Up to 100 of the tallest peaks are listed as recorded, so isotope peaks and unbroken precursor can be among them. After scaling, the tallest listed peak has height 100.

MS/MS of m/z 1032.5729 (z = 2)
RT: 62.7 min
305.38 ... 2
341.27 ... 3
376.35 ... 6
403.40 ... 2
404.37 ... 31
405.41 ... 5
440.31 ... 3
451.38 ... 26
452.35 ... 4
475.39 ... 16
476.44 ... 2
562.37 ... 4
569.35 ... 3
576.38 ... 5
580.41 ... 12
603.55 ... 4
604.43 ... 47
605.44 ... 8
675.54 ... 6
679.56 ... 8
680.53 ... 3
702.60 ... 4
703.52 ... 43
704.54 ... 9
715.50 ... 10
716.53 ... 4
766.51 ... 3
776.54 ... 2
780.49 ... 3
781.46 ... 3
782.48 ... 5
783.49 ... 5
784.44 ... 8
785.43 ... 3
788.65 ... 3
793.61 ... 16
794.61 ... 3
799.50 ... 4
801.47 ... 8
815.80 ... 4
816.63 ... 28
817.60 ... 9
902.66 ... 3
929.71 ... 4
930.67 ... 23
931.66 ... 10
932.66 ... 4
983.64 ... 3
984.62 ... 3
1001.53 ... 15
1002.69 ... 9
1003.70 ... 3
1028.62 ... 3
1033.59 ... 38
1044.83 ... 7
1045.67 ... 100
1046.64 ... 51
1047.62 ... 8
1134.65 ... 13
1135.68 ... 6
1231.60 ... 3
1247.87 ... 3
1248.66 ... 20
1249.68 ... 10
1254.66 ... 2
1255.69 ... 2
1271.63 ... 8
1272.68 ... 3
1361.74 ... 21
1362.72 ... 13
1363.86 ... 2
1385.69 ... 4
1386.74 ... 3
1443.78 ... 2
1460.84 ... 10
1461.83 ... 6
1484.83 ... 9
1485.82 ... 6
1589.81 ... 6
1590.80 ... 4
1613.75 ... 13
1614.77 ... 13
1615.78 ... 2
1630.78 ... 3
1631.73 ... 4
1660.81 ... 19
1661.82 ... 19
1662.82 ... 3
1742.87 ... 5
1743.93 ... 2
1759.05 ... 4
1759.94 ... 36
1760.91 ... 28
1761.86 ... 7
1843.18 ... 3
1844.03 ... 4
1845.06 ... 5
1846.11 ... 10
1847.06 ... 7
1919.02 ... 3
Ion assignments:
mz,ion
376.35,a1
404.37,b1
405.41,b1 iso1
451.38,y1
452.35,y1 iso1
475.39,b2
476.44,b2 iso1
562.37,y2-H2O
576.38,a3
580.41,y2
604.43,b3
605.44,b3 iso1
675.54,a4
679.56,y3
680.53,y3 iso1
703.52,b4
704.54,b4 iso1
776.54,y4-NH3
788.65,a5
793.61,y4
794.61,y4 iso1
816.63,b5
817.60,b5 iso1
902.66,a6
930.67,b6
931.66,b6 iso1
1001.53,y6-H2O
1002.69,y6-H2O iso1
1028.62,b7-NH3
1045.67,b7
1046.64,b7 iso1
1134.65,y7
1135.68,y7 iso1
1231.60,y8-NH3
1248.66,y8
1249.68,y8 iso1
1254.66,b9-NH3
1271.63,b9
1272.68,b9 iso1
1361.74,y9
1362.72,y9 iso1
1385.69,b10
1386.74,b10 iso1
1443.78,y10-NH3
1460.84,y10
1461.83,y10 iso1
1484.83,b11
1485.82,b11 iso1
1589.81,y11
1590.80,y11 iso1
1613.75,b12
1614.77,b12 iso1
1660.81,y12
1661.82,y12 iso1
Assignment: (+304.21)-VAEVLNDPENVEK(+304.21)
Conf.: 0.99
Close rivals: none found
Modifications: an iTRAQ 8-plex tag on the N-terminus and an iTRAQ 8-plex tag on K13
Chemical formula: C76[13C]14H150N22[15N]2O30
Monoisotopic mass: 2063.1360 Da
Matched intensity: 72%
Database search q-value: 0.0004
Precursor neutral mass: 2063.131 Da
Order taken from the database: P8-E9

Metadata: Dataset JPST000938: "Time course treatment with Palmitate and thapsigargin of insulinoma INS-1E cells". Organism of origin: Rattus rattus. Sample conditions: material: INS-1E insulinoma cells; strain: INS-1E. The peptides come from proteins digested with trypsin. Tandem mass spectra were obtained on LTQ Orbitrap Velos by means of CID fragmentation. Fragment tolerance: 0.5 m/z.